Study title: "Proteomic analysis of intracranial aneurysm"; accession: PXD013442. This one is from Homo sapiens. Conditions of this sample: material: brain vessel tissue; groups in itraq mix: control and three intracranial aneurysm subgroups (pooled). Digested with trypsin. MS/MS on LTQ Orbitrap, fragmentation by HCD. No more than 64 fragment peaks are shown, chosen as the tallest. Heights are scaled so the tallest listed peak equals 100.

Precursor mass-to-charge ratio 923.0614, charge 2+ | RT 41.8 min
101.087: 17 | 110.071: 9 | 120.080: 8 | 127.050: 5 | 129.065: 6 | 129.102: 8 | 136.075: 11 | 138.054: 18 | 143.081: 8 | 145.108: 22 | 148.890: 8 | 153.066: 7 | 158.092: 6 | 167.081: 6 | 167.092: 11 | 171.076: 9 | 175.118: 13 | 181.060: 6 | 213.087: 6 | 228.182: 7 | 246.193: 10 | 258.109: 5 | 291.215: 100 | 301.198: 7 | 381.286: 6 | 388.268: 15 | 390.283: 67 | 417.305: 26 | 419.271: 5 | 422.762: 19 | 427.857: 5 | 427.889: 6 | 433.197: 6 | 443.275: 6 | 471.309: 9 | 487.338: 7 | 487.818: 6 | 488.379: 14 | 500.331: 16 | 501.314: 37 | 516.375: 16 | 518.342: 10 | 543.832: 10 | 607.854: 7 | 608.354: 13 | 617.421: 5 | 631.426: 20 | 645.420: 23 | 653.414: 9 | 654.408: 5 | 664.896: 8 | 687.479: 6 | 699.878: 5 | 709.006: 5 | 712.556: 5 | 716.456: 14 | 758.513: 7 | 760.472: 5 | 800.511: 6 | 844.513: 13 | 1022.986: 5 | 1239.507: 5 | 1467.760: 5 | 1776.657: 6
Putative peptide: [iTRAQ4plex]-K[iTRAQ4plex]VEAQLQELQVK[iTRAQ4plex]
Match confidence: 0.99
Modified residues: an iTRAQ 4-plex tag on the N-terminus, an iTRAQ 4-plex tag on K1 and an iTRAQ 4-plex tag on K12
Share of listed intensity explained: 52%
Backbone bonds with an ion: 10 of 11
Protein: Myosin-9 (MYH9, P35579)
Neutral mass: 1844.108 Da
Order taken from the database: L6-Q7
Annotated peaks: 145.108: whole tag, 258.109: int. QE, 291.215: y1+, 390.283: y2+, 417.305: b1+, 488.379: a2+, 500.331: y3-H2O+, 501.314: y7++, 516.375: b2+, 518.342: y3+, 607.854: b8++, 617.421: a3+, 631.426: y4+, 645.420: b3+, 716.456: b4+, 760.472: y5+, 844.513: b5+